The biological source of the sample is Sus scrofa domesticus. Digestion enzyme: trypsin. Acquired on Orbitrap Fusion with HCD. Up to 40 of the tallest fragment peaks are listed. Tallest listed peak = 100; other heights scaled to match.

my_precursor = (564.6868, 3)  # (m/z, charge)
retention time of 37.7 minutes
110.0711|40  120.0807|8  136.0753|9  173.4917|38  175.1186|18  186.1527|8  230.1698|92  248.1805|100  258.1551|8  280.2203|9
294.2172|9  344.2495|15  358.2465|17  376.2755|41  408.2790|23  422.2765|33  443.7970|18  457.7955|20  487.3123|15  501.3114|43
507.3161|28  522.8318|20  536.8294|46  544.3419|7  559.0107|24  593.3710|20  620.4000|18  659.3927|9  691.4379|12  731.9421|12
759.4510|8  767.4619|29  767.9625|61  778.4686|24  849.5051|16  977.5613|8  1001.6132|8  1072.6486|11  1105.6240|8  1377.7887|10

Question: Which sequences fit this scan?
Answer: [TMT6plex]-K[TMT6plex]QQASAIMK[TMT6plex]
Match confidence: almost certain, 99%

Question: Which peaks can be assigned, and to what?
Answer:
* 230.17 = cleaved tag
* 536.83 = b6^2
* 501.31 = b5^2
* 376.28 = y1
* 422.28 = b3^2
* 507.32 = y2
* 778.47 = y5
* 559.01 = parent-17^3
* 457.80 = b4^2
* 593.37 = b7^2
* 620.40 = y3
* 358.25 = b2^2
* 849.51 = y6
* 691.44 = y4
* 1072.65 = b6
* 294.22 = b1^2
* 1001.61 = b5
* 1105.62 = y8
* 977.56 = y7

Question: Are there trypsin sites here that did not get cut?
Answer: The enzyme failed to cut after K1, giving a count of 1.

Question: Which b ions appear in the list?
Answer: b1, b2, b3, b4, b5, b6 and b7.